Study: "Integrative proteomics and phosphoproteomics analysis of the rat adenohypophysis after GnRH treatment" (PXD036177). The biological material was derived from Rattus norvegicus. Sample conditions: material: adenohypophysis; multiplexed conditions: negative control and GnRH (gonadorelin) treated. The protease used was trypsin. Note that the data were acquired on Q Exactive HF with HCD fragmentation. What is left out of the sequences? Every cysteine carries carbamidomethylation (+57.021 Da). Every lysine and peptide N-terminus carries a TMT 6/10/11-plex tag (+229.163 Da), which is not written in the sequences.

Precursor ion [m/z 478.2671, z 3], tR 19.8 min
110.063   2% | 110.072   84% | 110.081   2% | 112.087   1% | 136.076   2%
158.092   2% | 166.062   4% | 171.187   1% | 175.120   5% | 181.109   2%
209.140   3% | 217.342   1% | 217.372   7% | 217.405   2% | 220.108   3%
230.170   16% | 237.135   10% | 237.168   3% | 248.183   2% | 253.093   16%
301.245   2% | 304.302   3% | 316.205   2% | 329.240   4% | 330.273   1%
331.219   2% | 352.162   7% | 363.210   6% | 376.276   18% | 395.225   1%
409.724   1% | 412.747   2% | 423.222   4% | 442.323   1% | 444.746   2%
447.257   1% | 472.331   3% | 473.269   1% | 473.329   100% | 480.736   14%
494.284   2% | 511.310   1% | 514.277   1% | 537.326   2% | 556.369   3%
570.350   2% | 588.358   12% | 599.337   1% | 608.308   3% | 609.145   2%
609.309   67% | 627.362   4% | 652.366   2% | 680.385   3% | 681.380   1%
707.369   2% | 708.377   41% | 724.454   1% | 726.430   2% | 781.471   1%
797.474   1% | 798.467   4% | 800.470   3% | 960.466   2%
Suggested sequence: TYDVHDPK
Estimated probability: 0.99
Competing matches: -
Modified residues: only the fixed ones
Molecular formula: C59[13C]8H103N13[15N]2O19
Calculated mass: 1431.7764 Da
Precursor error: +2.2 ppm
Matched intensity: 82%
Bond coverage: 7 of 7
Protein: Protein odr-4 homolog (Odr4, A0A8I6AVP7)
Observed mass: 1431.779 Da
Stretches of unproven order: none
What each peak is: y2+ 473.329, Imm-H 110.072, b3+ 609.309, b4+ 708.377, y1+ 376.276, whole tag 230.170, internal HD 253.093, b6++ 480.736, y3+ 588.358, internal VH 237.135, internal DVH 352.162, y4++ 363.210, b5++ 423.222, y2++ 237.168, a4+ 680.385, internal VH-CO 209.140, b6+ 960.466, b1+ 331.219, b2+ 494.284, Imm-Y 136.076, y3-H2O+ 570.350, y5++ 412.747